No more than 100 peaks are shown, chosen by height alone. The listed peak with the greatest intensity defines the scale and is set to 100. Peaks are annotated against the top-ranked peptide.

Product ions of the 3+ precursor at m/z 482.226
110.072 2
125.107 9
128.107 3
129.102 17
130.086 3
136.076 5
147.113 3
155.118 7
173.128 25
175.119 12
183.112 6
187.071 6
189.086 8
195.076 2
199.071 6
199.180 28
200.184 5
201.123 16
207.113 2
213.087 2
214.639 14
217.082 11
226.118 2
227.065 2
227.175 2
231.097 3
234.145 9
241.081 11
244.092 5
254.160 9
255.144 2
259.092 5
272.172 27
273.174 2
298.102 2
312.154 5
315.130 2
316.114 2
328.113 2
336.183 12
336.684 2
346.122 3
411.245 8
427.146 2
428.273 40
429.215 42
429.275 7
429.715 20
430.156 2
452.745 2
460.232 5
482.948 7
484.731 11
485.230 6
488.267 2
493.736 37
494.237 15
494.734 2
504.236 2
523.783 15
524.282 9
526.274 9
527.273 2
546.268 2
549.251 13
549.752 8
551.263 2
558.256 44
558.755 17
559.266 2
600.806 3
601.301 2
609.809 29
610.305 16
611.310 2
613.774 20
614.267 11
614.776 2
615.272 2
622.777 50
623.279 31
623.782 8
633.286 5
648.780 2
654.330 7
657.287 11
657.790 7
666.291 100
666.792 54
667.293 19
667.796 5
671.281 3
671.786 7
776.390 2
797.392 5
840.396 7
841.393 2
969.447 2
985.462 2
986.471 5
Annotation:
173.128,a2
175.119,y1
183.112,b2-H2O
187.071,EG internal
189.086,SE-CO internal
199.071,SE-H2O internal
201.123,b2
214.639,y3++
217.082,SE internal
231.097,EE-CO internal
241.081,EE-H2O internal
244.092,QD internal
254.160,y2-H2O
255.144,y2-NH3
259.092,EE internal
272.172,y2
273.174,y2 13C
298.102,EEG-H2O internal
312.154,b3-H2O
315.130,GEQ internal
316.114,EEG internal
328.113,SEE-H2O internal
336.183,y5++
336.684,y5++ 13C
346.122,SEE internal
411.245,y3-NH3
428.273,y3
429.215,y7++
429.275,y3 13C
429.715,y7++ 13C
430.156,GEQD internal
484.731,y8-H2O++
485.230,y8-H2O++ 13C
493.736,y8++
494.237,y8++ 13C
494.734,y8++ 13C2
526.274,y4-NH3
527.273,y4-NH3 13C
549.251,y9-H2O++
549.752,y9-H2O++ 13C
558.256,y9++
558.755,y9++ 13C
613.774,y10-H2O++
614.267,y10-NH3++
622.777,y10++
623.279,y10++ 13C
623.782,y10++ 13C2
654.330,y5-NH3
657.287,y11-H2O++
657.790,y11-H2O++ 13C
666.291,y11++
666.792,y11++ 13C
667.293,y11++ 13C2
667.796,y11++ 13C3
840.396,y7-NH3
841.393,y7-NH3 13C
969.447,y8-NH3
986.471,y8
Interpretation: LSEEEGEQDRPR - 0.99
Molecular formula: C57H93N19O25
Theoretical neutral mass: 1443.6590 Da
Species: Homo sapiens
Precursor neutral mass: 1443.656 Da
Order not shown by the fragments: G6-E7, Q8-D9

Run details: Taxonomy: Homo sapiens. MS2 fragmentation method: HCD.